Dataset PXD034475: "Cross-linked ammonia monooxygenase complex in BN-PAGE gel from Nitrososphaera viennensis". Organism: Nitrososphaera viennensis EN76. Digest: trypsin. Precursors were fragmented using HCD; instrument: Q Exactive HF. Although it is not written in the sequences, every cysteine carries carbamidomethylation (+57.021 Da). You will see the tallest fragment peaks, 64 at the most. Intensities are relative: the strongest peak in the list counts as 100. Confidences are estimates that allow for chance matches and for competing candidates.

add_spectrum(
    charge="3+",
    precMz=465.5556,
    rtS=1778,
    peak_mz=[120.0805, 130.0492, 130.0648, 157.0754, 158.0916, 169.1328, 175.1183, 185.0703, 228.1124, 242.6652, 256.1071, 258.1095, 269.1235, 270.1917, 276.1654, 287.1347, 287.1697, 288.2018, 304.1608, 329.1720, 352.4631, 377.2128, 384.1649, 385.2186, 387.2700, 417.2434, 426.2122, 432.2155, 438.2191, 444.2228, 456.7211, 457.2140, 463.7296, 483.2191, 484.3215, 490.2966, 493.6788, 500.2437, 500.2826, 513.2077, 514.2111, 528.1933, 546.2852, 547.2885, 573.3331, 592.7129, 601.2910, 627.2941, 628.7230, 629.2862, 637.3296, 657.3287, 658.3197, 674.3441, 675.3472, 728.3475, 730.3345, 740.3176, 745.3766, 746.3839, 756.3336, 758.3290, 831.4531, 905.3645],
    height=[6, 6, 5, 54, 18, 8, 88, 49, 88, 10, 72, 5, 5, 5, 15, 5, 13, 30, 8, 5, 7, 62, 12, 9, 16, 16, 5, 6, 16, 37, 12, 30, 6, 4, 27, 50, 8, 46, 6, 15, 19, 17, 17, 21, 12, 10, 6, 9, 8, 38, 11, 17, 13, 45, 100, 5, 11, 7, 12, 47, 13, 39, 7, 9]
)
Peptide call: RLDDEEM[Oxidation]ITTR (0.99)
Molecular formula: C55H95N17O23S | Monoisotopic mass: 1393.6507 Da | Share of listed intensity explained: 34% | Bond coverage: 9 of 10 | Source protein: ABC efflux transporter, ATP-binding protein, Drug Exporter-1 (DrugE1) Family (NVIE_019700, A0A060HRS3) | Neutral mass: 1393.645 Da | Order not fixed by the main ion series: R1-L2
Fragment matches:
m/z 158.09: y_1-NH3
m/z 175.12: y_1
m/z 270.19: b_2
m/z 276.17: y_2
m/z 377.21: y_3
m/z 385.22: b_3
m/z 444.22: precursor-CH4SO^3
m/z 483.22: b_4-NH3
m/z 490.30: y_4
m/z 500.24: b_4
m/z 573.33: y_5-CH4SO
m/z 601.29: a_5
m/z 629.29: b_5
m/z 637.33: y_5
m/z 730.33: a_6
m/z 740.32: b_6-H2O
m/z 758.33: b_6
m/z 905.36: b_7